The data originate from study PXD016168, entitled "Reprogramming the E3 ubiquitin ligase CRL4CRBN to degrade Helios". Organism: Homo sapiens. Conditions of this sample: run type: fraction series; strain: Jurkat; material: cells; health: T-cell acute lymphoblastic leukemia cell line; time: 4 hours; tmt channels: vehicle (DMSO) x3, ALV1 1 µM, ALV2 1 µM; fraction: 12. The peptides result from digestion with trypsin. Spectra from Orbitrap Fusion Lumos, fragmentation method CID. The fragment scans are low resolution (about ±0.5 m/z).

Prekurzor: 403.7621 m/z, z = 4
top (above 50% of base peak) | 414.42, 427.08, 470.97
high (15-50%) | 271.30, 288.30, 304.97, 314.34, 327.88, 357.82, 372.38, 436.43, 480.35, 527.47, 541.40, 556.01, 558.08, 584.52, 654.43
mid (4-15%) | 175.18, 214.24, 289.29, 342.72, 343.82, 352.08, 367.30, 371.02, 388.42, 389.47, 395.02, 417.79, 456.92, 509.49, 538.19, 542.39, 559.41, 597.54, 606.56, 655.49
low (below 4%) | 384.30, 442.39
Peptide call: (+229.16)-HLPHILLGTLLR (secure)
Modifications: a TMT 6/10/11-plex tag on the N-terminus
Monoisotopic mass: 1611.0187 Da
Share of listed intensity explained: 49%
Protein: HAUS augmin-like complex subunit 5 (HAUS5, O94927)
Protein positions: 453-464
Observed mass: 1611.019 Da
Residues the ladder does not order: P3-H4
Fragment matches: 175.18 -> y1, 288.30 -> y2, 327.88 -> y6-H2O 2+, 352.08 -> b7 3+, 357.82 -> b4 2+, 367.30 -> b1, 414.42 -> b5 2+, 470.97 -> b6 2+, 480.35 -> b2, 509.49 -> y9-H2O 2+, 527.47 -> b7 2+, 556.01 -> b8 2+, 558.08 -> y10-H2O 2+, 597.54 -> b9-H2O 2+, 606.56 -> b9 2+